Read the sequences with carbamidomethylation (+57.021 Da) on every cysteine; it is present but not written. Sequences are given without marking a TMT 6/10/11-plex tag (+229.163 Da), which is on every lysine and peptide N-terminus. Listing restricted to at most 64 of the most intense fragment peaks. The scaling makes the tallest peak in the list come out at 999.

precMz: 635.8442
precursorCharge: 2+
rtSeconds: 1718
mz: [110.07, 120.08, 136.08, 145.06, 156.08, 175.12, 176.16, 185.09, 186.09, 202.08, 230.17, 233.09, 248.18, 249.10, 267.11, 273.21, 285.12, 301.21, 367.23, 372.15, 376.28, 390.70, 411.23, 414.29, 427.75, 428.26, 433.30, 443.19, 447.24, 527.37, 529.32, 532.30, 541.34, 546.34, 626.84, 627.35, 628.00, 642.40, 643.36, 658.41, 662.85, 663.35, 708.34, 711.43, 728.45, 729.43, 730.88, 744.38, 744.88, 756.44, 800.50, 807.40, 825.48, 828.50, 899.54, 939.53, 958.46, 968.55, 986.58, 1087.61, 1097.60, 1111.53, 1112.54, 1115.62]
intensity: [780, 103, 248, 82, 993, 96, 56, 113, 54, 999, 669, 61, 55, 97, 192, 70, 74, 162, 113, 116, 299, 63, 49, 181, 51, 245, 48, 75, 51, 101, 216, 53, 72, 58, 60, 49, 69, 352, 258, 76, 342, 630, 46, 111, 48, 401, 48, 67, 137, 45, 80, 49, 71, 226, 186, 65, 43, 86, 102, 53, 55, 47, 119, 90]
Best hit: AILDSVASEH (0.99)
Molecular formula: C52[13C]4H92N13[15N]O19 | Mass error: -2.3 ppm | Backbone bonds with an ion: 9 of 9 | Neutral mass: 1269.674 Da | Peptide ends: one end was not made by the enzyme
Assigned peaks: {"156.08": "y1", "110.07": "imm. H", "230.17": "tag ion", "729.43": "b5", "642.40": "b4", "828.50": "b6", "267.11": "y2-H2O", "899.54": "b7", "414.29": "b2", "301.21": "b1", "372.15": "y3", "986.58": "b8", "527.37": "b3", "1115.62": "b9", "968.55": "b8-H2O", "800.50": "a6", "443.19": "y4", "285.12": "y2", "273.21": "a1", "626.84": "precursor-H2O(2+)", "1097.60": "b9-H2O", "1087.61": "a9"}

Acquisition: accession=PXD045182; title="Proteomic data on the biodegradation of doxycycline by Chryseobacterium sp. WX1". The sample originates from Chryseobacterium sp. P567. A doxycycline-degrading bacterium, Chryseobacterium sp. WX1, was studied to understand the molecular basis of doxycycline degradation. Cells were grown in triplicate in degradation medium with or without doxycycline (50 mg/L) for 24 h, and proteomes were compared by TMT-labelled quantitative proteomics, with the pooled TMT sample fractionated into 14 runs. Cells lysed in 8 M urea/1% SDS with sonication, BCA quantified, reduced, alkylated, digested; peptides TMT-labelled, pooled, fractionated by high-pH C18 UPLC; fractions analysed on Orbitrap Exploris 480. The sample: strain: WX1; material: cells; time: 24 h; medium: doxycycline degradation medium. Proteolysis was carried out with trypsin. Instrument used: Orbitrap Exploris 480. Fragmentation used: HCD.